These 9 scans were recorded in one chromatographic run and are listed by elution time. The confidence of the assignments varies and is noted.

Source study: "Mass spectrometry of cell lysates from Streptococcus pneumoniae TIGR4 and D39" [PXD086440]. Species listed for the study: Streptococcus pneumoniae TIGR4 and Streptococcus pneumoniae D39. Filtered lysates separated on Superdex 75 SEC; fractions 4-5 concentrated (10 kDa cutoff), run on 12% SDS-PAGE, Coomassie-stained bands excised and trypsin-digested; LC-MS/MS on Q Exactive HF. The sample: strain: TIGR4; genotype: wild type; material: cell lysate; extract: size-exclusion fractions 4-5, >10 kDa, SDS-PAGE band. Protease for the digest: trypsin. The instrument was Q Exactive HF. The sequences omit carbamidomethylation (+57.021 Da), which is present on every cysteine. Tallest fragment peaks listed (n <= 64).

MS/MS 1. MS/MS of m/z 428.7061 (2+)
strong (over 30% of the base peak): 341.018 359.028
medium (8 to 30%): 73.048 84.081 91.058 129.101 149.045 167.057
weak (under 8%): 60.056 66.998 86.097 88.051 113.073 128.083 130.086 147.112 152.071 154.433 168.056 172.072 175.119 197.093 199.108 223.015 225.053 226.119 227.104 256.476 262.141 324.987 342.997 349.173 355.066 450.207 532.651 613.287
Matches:
* KDYTSDK, probable, 90%
Chemical formula: C36H57N9O15; Explained intensity: 16%; Residues whose order the peaks leave open: K1-D2, Y3-T4
Identified fragments:
m/z 84.081: immonium K-17
m/z 129.101: y1-18
m/z 130.086: y1-17
m/z 147.112: y1
m/z 226.119: b2-18
m/z 227.104: b2-17
m/z 262.141: y2
m/z 349.173: y3
m/z 613.287: y5

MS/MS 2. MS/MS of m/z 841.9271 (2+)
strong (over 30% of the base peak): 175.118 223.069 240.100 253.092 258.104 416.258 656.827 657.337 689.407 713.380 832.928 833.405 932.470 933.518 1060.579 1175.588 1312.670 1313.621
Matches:
* EQLHDKNETATIAGR, secure, 99%
Chemical formula: C69H115N23O26; Explained intensity: 78%; Residues whose order the peaks leave open: E1-Q2, N7-E8, T9-T11, I12-G14
Identified fragments:
m/z 175.118: y1
m/z 240.100: b2-18
m/z 253.092: internal-HD
m/z 258.104: b2
m/z 416.258: y4
m/z 656.827: y12(2+)
m/z 689.407: y7
m/z 713.380: y13(2+)
m/z 832.928: p-18(2+)
m/z 833.405: p-17(2+)
m/z 932.470: y9
m/z 1060.579: y10
m/z 1175.588: y11
m/z 1312.670: y12

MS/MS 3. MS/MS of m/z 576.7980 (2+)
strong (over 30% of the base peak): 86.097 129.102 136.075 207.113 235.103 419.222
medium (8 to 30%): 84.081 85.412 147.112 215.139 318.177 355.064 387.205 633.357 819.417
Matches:
* AYVDATITGNK, secure, 99%
Chemical formula: C50H81N13O18; Explained intensity: 92%; Residues whose order the peaks leave open: A1-Y2, D4-A5, T6-I7, G9-N10
Identified fragments:
m/z 84.081: immonium K-17
m/z 86.097: immonium L/I
m/z 129.102: y1-18
m/z 136.075: immonium Y
m/z 147.112: y1
m/z 207.113: a2
m/z 215.139: internal-TI
m/z 235.103: b2
m/z 318.177: y3
m/z 419.222: y4
m/z 633.357: y6
m/z 819.417: y8

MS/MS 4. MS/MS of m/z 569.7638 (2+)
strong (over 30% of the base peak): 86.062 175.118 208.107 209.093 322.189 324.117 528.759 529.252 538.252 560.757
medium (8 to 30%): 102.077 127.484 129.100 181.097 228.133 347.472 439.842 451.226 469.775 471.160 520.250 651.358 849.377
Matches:
* QPDM[Oxidation]LSEFR, secure, 99%
Chemical formula: C48H75N13O17S; Explained intensity: 57%; Residues whose order the peaks leave open: Q1-M4
Identified fragments:
m/z 175.118: y1
m/z 208.107: b2-18
m/z 209.093: b2-17
m/z 322.189: y2
m/z 324.117: b3-17
m/z 451.226: y3
m/z 471.160: b4-17
m/z 520.250: y4-18
m/z 538.252: y4
m/z 560.757: p-18(2+)
m/z 651.358: y5

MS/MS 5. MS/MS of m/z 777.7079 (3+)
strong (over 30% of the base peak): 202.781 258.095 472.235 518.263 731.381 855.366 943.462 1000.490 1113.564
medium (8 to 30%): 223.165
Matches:
* APEDGKPCVTYIGPDGAGHYVK, uncertain, 60%
Identified fragments:
m/z 472.235: y9(2+)
m/z 731.381: y7
m/z 855.366: b8
m/z 943.462: y9
m/z 1000.490: y10
m/z 1113.564: y11

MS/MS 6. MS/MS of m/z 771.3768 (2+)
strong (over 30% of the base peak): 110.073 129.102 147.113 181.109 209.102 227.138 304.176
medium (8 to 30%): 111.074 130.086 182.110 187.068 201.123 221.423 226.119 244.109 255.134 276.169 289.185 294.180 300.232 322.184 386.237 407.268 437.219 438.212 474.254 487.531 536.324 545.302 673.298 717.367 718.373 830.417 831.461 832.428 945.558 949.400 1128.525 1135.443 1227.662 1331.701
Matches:
* KDAVGEENYEIFK, probable, 90%
Chemical formula: C69H104N16O24; Explained intensity: 23%; Residues whose order the peaks leave open: K1-V4, G5-E10
Identified fragments:
m/z 129.102: y1-18
m/z 130.086: y1-17
m/z 147.113: y1
m/z 226.119: b2-18
m/z 276.169: y2-18
m/z 294.180: y2
m/z 407.268: y3
m/z 1128.525: y9

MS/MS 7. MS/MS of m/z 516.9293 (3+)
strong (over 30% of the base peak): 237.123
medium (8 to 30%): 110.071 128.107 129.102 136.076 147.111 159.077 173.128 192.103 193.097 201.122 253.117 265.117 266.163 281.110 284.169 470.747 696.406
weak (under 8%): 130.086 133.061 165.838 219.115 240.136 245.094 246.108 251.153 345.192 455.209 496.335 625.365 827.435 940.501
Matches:
* TYVTGSPM[Oxidation]AEVLHK, probable, 90%
Chemical formula: C68H109N17O22S; Explained intensity: 73%; Residues whose order the peaks leave open: T1-Y2, V3-S6, P7-M8, E10-L12
Identified fragments:
m/z 110.071: immonium H
m/z 129.102: y1-18
m/z 130.086: y1-17
m/z 136.076: immonium Y
m/z 147.111: y1
m/z 159.077: internal-TG
m/z 173.128: internal-VT-28
m/z 201.122: internal-VT
m/z 237.123: a2
m/z 245.094: internal-PM[Oxidation]
m/z 246.108: internal-TGS
m/z 265.117: b2
m/z 284.169: y2
m/z 470.747: y8(2+)
m/z 625.365: y5
m/z 696.406: y6
m/z 940.501: y8

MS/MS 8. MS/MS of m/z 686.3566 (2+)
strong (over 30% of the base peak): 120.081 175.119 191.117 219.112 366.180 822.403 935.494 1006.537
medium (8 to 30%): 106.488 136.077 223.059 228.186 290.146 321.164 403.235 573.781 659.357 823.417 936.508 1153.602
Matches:
* AFFALYQQLDR, secure, 99%
Chemical formula: C65H94N16O17; Explained intensity: 89%; Residues whose order the peaks leave open: A1-F2
Identified fragments:
m/z 120.081: immonium F
m/z 136.077: immonium Y
m/z 175.119: y1
m/z 191.117: a2
m/z 219.112: b2
m/z 290.146: y2
m/z 366.180: b3
m/z 403.235: y3
m/z 659.357: y5
m/z 822.403: y6
m/z 823.417: b7-18
m/z 935.494: y7
m/z 1006.537: y8
m/z 1153.602: y9

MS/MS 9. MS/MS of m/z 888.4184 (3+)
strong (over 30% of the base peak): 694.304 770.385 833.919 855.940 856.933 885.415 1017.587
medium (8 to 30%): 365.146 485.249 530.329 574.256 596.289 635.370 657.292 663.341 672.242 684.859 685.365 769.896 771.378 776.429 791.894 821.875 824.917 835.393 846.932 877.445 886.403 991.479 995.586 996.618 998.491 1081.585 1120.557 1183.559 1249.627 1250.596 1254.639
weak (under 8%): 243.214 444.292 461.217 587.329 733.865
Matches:
* RYETLLTNEECANAIDLGDFYR, probable, 90%
Chemical formula: C115H175N31O40S; Explained intensity: 28%; Residues whose order the peaks leave open: R1-L5, T7-E9, C11-A12, N13-A14, G18-D19, F20-R22
Identified fragments:
m/z 485.249: y3
m/z 657.292: y5
m/z 663.341: b5
m/z 770.385: y6
m/z 776.429: b6
m/z 885.415: y7
m/z 998.491: y8
m/z 1120.557: b9
m/z 1183.559: y10
m/z 1249.627: b10